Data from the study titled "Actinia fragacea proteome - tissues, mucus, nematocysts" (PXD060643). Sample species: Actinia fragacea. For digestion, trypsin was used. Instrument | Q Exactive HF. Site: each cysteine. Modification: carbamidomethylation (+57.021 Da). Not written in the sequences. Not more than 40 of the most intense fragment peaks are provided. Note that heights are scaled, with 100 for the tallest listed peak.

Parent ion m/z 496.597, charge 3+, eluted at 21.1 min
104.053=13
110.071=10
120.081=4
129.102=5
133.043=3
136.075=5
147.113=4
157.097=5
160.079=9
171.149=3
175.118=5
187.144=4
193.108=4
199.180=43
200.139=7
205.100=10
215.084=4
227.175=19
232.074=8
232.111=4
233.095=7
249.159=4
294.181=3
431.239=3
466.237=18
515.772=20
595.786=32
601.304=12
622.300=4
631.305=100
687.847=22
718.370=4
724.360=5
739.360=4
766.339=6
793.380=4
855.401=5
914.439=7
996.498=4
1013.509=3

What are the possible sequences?
LLACVSSRPGQSGR
Probability correct: 0.99

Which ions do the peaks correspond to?
175.118 = y1; 601.304 = y6; 466.237 = y9(2+); 515.772 = y10(2+); 595.786 = y11(2+); 631.305 = y12(2+); 687.847 = y13(2+); 227.175 = b2; 914.439 = y9-NH3; 1013.509 = y10-NH3; 622.300 = y12-H2O(2+); 199.180 = a2; 232.074 = AC internal; 133.043 = immonium C(cam)

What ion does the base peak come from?
m/z 631.305 corresponds to y12(2+), i.e. the last 12 residues (ACVSSRPGQSGR), charge 2+.